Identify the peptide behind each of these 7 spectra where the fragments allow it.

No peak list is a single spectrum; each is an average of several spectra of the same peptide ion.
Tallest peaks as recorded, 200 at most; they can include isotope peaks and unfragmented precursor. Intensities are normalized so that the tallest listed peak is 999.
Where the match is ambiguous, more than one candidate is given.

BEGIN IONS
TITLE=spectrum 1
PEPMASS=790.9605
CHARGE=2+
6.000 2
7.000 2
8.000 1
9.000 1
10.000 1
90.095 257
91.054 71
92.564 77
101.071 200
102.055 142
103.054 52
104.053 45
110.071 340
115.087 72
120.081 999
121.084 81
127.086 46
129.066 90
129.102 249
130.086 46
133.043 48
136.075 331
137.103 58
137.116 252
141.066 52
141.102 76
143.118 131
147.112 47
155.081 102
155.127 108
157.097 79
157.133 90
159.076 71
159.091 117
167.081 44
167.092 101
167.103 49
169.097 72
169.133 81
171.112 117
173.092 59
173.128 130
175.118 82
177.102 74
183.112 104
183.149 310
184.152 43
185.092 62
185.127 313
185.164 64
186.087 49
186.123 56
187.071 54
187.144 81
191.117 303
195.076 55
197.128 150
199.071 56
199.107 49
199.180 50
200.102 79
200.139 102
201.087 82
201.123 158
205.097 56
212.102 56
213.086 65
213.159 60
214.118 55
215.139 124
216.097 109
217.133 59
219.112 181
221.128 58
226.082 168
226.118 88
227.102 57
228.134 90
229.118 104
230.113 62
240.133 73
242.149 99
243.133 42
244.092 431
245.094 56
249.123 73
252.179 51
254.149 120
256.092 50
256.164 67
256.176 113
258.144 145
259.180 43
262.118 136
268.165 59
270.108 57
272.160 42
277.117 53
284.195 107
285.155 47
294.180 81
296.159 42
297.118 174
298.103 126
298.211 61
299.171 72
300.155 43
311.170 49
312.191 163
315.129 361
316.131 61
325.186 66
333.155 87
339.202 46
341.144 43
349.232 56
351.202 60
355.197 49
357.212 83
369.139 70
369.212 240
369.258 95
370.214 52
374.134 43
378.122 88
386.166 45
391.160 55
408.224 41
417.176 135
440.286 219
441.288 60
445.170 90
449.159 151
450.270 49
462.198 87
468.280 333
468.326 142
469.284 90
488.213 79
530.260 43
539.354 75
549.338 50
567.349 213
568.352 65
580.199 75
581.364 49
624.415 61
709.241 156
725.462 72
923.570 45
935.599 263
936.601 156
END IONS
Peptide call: AFNEALPLTGVVLTK(+8)
Assignment confidence: 99%
Peaks accounted for:
- imm E, 102.055
- imm F, 120.081
- imm F iso1, 121.084
- y1-H2O, 137.116
- y1, 155.127
- a2, 191.117
- b2, 219.112
- y2, 256.176
- b3, 333.155
- y3, 369.258
- b4-NH3, 445.170
- b4, 462.198
- y4, 468.326
- y6, 624.415
- y7, 725.462
- y9, 935.599
- y9 iso1, 936.601

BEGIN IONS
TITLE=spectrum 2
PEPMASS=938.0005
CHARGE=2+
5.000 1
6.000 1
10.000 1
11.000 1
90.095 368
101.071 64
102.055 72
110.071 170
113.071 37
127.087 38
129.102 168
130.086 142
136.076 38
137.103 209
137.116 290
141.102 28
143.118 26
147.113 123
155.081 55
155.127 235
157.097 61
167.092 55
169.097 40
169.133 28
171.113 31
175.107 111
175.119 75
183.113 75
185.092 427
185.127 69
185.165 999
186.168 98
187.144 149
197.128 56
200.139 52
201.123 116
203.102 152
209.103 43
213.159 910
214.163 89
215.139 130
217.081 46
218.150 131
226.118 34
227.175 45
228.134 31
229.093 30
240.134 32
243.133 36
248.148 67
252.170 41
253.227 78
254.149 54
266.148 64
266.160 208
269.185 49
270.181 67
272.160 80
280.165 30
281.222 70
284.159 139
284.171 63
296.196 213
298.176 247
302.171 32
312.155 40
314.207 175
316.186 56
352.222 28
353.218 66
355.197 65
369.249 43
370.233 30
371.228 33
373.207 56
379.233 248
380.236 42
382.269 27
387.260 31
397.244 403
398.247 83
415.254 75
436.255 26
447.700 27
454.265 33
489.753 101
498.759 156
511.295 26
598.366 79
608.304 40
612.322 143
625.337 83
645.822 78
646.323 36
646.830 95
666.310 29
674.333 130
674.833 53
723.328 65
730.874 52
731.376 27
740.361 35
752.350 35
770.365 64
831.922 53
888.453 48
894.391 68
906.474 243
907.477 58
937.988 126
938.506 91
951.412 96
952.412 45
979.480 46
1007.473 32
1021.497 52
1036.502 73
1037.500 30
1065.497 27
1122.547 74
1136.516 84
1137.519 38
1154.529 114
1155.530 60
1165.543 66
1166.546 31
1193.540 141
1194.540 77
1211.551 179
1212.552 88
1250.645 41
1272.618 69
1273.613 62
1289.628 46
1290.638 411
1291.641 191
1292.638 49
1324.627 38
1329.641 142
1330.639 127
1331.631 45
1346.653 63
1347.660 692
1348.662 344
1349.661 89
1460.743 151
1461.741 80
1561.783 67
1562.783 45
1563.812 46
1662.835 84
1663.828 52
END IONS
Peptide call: IVTTLGPATDR(+10)DNNLEK(+8)
Assignment confidence: 99%
Peaks accounted for:
- imm E, 102.055
- int(GP-CO), 127.087
- y1-H2O, 137.116
- int(PA-CO), 141.102
- int(LG-CO), 143.118
- int(GP), 155.081
- y1, 155.127
- int(PA), 169.097
- int(LG), 171.113
- int(TT-CO), 175.107
- int(VT-H2O), 183.113
- int(TT-H2O), 185.092
- a2, 185.165
- a2 iso1, 186.168
- int(TL-CO), 187.144
- int(TL-H2O), 197.128
- int(NL-CO), 200.139
- int(VT), 201.123
- int(TT), 203.102
- b2, 213.159
- b2 iso1, 214.163
- int(TL), 215.139
- int(TD), 217.081
- int(GPA), 226.118
- int(NL), 228.134
- int(NN), 229.093
- int(LE), 243.133
- int(TLG-H2O), 254.149
- y2-H2O, 266.160
- int(TLG), 272.160
- int(VTT-H2O), 284.159
- y2, 284.171
- b3-H2O, 296.196
- int(TTL-H2O), 298.176
- int(VTT), 302.171
- b3, 314.207
- int(TTL), 316.186
- int(TTLG), 373.207
- a4, 387.260
- b4, 415.254
- y4, 511.295
- y5, 625.337
- y11²⁺, 645.822
- y11²⁺ iso1, 646.323
- int(PATDR(+10)D), 666.310
- y12²⁺, 674.333
- y12²⁺ iso1, 674.833
- y13²⁺, 730.874
- y13²⁺ iso1, 731.376
- y6, 740.361
- y15²⁺, 831.922
- y7, 906.474
- y7 iso1, 907.477
- prec²⁺, 937.988
- prec²⁺ iso1, 938.506
- y8, 1021.497
- y9, 1122.547
- y11-H2O, 1272.618
- y11-H2O iso1, 1273.613
- y11, 1290.638
- y11 iso1, 1291.641
- y11 iso2, 1292.638
- y12-H2O, 1329.641
- y12-H2O iso1, 1330.639
- y12-H2O iso2, 1331.631
- y12, 1347.660
- y12 iso1, 1348.662
- y12 iso2, 1349.661
- y13, 1460.743
- y13 iso1, 1461.741
- y14, 1561.783
- y14 iso1, 1562.783
- y14 iso2, 1563.812
- y15, 1662.835
- y15 iso1, 1663.828

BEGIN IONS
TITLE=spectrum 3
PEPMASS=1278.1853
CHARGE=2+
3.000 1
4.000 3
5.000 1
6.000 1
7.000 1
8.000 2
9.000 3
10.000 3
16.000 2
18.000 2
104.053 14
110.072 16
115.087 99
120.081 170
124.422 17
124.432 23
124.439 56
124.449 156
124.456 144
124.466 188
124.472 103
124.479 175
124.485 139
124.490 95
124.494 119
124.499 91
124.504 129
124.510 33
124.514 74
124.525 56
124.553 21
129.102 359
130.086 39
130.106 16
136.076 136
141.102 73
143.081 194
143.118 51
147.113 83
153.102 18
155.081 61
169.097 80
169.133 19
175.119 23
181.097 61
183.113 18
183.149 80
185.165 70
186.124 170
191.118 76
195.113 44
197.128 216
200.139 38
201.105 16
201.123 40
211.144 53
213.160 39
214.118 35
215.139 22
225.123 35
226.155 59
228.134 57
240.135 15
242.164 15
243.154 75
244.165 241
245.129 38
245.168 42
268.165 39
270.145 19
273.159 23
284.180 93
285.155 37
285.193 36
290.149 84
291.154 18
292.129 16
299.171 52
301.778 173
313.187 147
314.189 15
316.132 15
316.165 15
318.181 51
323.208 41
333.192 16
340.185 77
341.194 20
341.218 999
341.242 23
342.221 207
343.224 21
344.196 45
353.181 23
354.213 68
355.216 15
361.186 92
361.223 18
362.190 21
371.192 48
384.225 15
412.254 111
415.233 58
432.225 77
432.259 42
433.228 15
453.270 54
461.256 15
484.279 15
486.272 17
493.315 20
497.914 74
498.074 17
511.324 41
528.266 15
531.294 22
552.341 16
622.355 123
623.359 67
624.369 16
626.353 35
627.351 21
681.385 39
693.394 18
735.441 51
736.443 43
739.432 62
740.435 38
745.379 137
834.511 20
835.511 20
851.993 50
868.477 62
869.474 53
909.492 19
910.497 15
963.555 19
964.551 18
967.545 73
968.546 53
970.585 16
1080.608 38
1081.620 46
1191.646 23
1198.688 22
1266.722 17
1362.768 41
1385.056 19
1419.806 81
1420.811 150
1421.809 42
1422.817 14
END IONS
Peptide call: S(ph)RAAVAFAPGKPLEIVEIDVAPPK
Assignment confidence: 90%
Peaks accounted for:
- imm F, 120.081
- y1-H2O, 129.102
- y1-NH3, 130.086
- y1-H2O iso1, 130.106
- y1, 147.113
- y2-H2O, 226.155
- y2, 244.165
- y2 iso1, 245.168
- int(VAP), 268.165
- int(AFA), 290.149
- int(AFA) iso1, 291.154
- int(AAVA), 313.187
- int(AAVA) iso1, 314.189
- int(FAP), 316.165
- int(VAF), 318.181
- y3-H2O, 323.208
- int(PLE), 340.185
- int(PLE) iso1, 341.194
- y3, 341.218
- y3 iso1, 342.221
- y3 iso2, 343.224
- int(APGK), 354.213
- int(APGK) iso1, 355.216
- y4, 412.254
- int(PLEI), 453.270
- int(PGKPL), 493.315
- y5, 511.324
- int(PLEIV), 552.341
- int(PGKPLE), 622.355
- int(PGKPLE) iso1, 623.359
- int(PGKPLE) iso2, 624.369
- y6, 626.353
- y6 iso1, 627.351
- int(PLEIVE), 681.385
- y7, 739.432
- y7 iso1, 740.435
- y8, 868.477
- y8 iso1, 869.474
- y9, 967.545
- y9 iso1, 968.546
- y13, 1419.806

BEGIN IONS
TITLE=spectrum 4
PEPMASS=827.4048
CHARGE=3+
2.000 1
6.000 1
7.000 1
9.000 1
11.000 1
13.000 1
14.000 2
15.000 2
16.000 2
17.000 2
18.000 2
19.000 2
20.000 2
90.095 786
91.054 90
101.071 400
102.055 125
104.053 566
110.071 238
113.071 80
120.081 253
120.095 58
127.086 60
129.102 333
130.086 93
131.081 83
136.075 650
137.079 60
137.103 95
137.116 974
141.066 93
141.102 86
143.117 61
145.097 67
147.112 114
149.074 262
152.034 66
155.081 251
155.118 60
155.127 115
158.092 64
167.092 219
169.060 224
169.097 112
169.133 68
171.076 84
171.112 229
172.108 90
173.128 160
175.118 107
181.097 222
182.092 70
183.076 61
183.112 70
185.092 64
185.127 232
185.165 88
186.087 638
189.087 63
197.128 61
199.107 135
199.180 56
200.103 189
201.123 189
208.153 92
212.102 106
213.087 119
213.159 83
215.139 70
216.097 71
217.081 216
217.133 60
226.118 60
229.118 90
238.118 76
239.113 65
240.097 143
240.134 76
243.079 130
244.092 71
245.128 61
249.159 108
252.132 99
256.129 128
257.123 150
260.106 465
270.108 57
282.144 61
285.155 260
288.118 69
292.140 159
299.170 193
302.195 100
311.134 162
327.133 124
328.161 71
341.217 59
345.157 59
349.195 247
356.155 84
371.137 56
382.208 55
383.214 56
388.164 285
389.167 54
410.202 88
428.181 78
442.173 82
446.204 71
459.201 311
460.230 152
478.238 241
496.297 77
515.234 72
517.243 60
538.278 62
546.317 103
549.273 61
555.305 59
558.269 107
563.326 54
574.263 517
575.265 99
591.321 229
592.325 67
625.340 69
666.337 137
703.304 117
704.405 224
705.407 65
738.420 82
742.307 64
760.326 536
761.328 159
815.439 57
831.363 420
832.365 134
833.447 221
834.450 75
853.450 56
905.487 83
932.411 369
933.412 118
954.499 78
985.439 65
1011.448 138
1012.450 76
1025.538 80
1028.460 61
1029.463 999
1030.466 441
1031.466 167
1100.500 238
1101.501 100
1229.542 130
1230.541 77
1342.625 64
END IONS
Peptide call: MQQAVPDK(+8)ELLEAPTAGEGATC(cam)R
Assignment confidence: 60%
Peaks accounted for:
- imm Q, 101.071
- imm E, 102.055
- imm M, 104.053
- y1-NH3, 158.092
- y1, 175.118
- b2-NH3, 243.079
- b2, 260.106
- b3-NH3, 371.137
- b3, 388.164
- b3 iso1, 389.167
- b4-NH3, 442.173
- b4, 459.201
- b5, 558.269

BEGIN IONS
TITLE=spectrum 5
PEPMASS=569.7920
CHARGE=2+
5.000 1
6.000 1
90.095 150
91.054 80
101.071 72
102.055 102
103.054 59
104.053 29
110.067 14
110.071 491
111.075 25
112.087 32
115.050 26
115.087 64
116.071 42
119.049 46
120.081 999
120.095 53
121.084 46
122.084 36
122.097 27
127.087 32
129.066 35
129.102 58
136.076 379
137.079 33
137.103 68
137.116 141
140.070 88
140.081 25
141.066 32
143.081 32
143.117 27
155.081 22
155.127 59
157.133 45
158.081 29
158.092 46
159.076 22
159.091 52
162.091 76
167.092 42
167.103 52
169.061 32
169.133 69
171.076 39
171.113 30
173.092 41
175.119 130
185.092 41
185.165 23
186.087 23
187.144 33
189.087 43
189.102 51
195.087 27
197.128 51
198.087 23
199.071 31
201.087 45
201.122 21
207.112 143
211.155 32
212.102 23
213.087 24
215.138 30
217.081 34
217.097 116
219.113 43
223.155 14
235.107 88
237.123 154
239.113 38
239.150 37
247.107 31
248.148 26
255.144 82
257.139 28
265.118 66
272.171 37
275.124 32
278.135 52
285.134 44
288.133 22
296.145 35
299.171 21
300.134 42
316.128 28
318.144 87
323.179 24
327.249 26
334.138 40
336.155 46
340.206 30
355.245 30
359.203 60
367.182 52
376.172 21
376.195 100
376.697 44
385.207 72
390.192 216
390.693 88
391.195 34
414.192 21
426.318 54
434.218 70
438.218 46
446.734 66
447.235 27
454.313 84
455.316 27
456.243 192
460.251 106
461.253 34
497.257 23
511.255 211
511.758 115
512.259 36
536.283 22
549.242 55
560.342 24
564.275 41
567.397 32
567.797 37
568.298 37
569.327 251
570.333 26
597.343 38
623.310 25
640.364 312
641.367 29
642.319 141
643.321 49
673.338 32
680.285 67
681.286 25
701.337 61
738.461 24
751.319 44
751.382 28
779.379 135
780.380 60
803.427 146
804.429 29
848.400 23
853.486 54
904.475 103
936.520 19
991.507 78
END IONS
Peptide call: FSTYAIAAER(+10)
Assignment confidence: 99%
Peaks accounted for:
- imm E, 102.055
- imm F, 120.081
- imm F iso1, 121.084
- imm Y, 136.076
- imm Y iso1, 137.079
- a2, 207.112
- b2-H2O, 217.097
- b2, 235.107
- b3-H2O, 318.144
- b3, 336.155
- y3, 385.207
- y4, 456.243
- y6, 640.364
- y6 iso1, 641.367
- y7, 803.427
- y7 iso1, 804.429
- y8, 904.475
- y9, 991.507

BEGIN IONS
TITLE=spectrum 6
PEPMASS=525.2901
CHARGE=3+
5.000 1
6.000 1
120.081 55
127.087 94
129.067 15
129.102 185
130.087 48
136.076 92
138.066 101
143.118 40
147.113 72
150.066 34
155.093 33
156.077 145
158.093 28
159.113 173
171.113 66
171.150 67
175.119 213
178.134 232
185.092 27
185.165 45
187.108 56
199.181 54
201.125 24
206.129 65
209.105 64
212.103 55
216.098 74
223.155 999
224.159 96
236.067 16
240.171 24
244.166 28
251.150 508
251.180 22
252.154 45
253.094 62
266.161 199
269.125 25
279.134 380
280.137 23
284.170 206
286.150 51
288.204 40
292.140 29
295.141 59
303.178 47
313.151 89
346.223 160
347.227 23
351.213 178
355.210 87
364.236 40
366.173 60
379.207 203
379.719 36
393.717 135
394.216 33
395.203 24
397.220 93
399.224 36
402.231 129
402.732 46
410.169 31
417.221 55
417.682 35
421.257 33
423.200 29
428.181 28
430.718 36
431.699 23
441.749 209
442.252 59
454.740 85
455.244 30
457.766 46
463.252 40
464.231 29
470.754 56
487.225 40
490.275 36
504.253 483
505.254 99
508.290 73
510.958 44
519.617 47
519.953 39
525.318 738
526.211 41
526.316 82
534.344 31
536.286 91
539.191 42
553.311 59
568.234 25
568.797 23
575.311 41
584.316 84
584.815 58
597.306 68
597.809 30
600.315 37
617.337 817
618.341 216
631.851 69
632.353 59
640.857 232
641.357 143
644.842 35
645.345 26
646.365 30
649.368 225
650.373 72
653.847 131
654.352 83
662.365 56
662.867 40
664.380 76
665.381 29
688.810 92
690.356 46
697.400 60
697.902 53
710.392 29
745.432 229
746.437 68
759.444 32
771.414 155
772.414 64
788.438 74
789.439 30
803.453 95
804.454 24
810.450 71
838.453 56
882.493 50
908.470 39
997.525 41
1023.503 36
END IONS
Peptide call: HILGLDHK(carb)ISNQR
Assignment confidence: 99%
Peaks accounted for:
- int(LG-CO), 143.118
- y1-NH3, 158.093
- int(LG), 171.113
- y1, 175.119
- int(IS), 201.125
- a2, 223.155
- a2 iso1, 224.159
- b2, 251.150
- b2 iso1, 252.154
- int(DH), 253.094
- y2-NH3, 286.150
- y2, 303.178
- b3-H2O, 346.223
- b3-H2O iso1, 347.227
- b3, 364.236
- int(LDH), 366.173
- b7²⁺, 393.717
- b7²⁺ iso1, 394.216
- int(LGLD), 399.224
- y3, 417.221
- b4, 421.257
- int(GLDH), 423.200
- y7-NH3²⁺, 454.740
- y7-NH3²⁺ iso1, 455.244
- y7²⁺, 463.252
- b8-NH3²⁺, 470.754
- y4-NH3, 487.225
- y4, 504.253
- y4 iso1, 505.254
- prec-NH3³⁺, 519.617
- prec-NH3³⁺ iso1, 519.953
- b5, 534.344
- y9-NH3²⁺, 568.797
- y10-NH3²⁺, 597.306
- y10-NH3²⁺ iso1, 597.809
- y5-NH3, 600.315
- y5, 617.337
- y5 iso1, 618.341
- b6, 649.368
- b6 iso1, 650.373
- y11-NH3²⁺, 653.847
- y11-NH3²⁺ iso1, 654.352
- y11²⁺, 662.365
- y11²⁺ iso1, 662.867
- y12-NH3²⁺, 710.392
- y6-NH3, 771.414
- y6-NH3 iso1, 772.414
- y6, 788.438
- y6 iso1, 789.439
- y7-NH3, 908.470
- y8-NH3, 1023.503

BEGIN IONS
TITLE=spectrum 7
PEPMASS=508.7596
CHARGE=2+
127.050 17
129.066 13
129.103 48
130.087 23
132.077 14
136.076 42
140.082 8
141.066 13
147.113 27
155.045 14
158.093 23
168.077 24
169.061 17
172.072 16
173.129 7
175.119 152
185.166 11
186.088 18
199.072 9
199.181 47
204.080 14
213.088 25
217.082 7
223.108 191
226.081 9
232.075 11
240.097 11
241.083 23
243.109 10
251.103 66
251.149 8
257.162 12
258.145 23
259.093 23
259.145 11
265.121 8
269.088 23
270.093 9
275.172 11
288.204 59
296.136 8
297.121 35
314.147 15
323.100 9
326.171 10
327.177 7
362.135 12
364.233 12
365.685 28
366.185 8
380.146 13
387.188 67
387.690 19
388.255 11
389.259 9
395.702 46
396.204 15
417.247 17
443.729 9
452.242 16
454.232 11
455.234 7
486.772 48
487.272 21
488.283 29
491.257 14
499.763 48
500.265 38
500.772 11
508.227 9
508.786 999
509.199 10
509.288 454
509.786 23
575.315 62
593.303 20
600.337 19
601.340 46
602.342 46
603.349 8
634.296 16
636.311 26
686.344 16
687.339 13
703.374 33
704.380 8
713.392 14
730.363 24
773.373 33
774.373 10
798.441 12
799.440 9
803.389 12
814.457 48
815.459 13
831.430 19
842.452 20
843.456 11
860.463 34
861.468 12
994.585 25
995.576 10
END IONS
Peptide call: QGQQSAELR
Assignment confidence: 99%
Peaks accounted for:
- a2, 158.093
- b2-H2O, 168.077
- b2-NH3, 169.061
- y1, 175.119
- b2, 186.088
- y2, 288.204
- b3-H2O, 296.136
- b3-NH3, 297.121
- b3, 314.147
- y3, 417.247
- y4, 488.283
- y5, 575.315
- y6-NH3, 686.344
- y6-NH3 iso1, 687.339
- y6, 703.374
- y6 iso1, 704.380
- y7, 831.430

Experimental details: Sample: Escherichia coli. How were the ions fragmented? By HCD.